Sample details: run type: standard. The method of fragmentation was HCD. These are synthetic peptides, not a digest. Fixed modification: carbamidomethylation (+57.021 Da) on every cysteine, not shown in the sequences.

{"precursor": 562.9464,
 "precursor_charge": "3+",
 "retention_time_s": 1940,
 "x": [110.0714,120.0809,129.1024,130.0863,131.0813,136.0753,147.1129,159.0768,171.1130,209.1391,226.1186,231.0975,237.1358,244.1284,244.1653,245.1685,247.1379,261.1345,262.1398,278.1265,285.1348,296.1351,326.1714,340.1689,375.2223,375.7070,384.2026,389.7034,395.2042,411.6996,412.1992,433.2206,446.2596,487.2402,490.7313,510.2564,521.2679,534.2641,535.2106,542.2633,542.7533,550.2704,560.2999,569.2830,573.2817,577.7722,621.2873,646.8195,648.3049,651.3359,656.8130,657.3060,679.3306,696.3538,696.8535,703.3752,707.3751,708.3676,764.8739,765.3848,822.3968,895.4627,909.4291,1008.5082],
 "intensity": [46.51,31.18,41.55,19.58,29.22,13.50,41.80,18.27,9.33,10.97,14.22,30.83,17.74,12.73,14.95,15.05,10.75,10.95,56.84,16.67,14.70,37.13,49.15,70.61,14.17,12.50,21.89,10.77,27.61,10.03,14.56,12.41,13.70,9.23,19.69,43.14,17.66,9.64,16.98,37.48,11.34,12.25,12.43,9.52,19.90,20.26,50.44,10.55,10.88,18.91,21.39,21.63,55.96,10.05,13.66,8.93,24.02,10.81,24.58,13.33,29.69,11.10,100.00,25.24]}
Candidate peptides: {"SAHVFHVSDFNAIDK": "confident, 99%"}
PTMs: none
Elemental formula: C76H111N21O23
Precursor error: +0.7 ppm
Intensity explained: 74%
Bonds covered: 13 of 14
Observed mass: 1685.817 Da
Residues whose order the peaks leave open: S1-A2
Peak assignments: immonium H 110.07 | immonium F 120.08 | y1-H2O 129.10 | y1-NH3 130.09 | a2 131.08 | y1 147.11 | b2 159.08 | HV-CO internal 209.14 | HV internal 237.14 | y2-H2O 244.13 | y2 262.14 | b3-H2O 278.13 | FH internal 285.13 | b3 296.14 | b6++ 340.17 | y3 375.22 | HVF internal 384.20 | b7++ 389.70 | b4 395.20 | y7++ 411.70 | b8++ 433.22 | y4 446.26 | b9++ 490.73 | y13+++ 510.26 | b5 542.26 | y5 560.30 | y10++ 573.28 | b11++ 621.29 | y11++ 646.82 | a6 651.34 | b12++ 656.81 | b6 679.33 | y12++ 696.35 | y12++ isotope 696.85 | y6 707.38 | y13++ 764.87 | y7 822.40 | y8 909.43 | y9 1008.51